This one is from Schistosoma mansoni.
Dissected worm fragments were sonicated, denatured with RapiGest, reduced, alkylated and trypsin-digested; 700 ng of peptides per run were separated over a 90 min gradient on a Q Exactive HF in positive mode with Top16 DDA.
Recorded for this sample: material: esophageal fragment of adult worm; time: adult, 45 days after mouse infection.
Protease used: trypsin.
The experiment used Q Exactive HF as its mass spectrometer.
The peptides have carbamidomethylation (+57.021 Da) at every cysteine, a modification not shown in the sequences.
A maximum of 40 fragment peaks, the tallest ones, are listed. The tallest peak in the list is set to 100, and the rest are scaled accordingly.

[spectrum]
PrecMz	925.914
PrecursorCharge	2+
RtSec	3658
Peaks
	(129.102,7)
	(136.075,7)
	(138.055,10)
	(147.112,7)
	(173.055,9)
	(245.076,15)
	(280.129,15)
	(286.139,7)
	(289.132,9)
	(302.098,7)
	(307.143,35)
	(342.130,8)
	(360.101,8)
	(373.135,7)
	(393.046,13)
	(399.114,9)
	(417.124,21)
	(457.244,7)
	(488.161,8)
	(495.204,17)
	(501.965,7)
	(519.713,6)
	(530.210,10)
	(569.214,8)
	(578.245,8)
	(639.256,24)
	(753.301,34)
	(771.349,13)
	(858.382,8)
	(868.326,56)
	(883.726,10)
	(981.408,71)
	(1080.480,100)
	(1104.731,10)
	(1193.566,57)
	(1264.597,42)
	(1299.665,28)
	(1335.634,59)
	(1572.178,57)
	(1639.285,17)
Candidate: GDEDVAALVIDNGSGMCK
Reliability: 99%
Elemental formula: C74H123N21O30S2; Calculated mass: 1849.8186 Da; Intensity explained: 72%; Bond coverage: 14 of 17; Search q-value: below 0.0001; Protein: Putative actin (G4VLW1); Protein's organism: Schistosoma mansoni; Order taken from the database: G1-D2, G13-S14, G15-M16
Ions assigned: 147.112 is y1 | 307.143 is y2 | 495.204 is y4 | 639.256 is y6 | 753.301 is y7 | 868.326 is y8 | 981.408 is y9 | 1080.480 is y10 | 1193.566 is y11 | 1264.597 is y12 | 1335.634 is y13 | 173.055 is b2 | 302.098 is b3 | 417.124 is b4 | 771.349 is b8 | 129.102 is y1-H2O | 289.132 is y2-H2O | 399.114 is b4-H2O | 569.214 is b6-H2O | 245.076 is int. DE | 286.139 is int. DVA | 360.101 is int. DED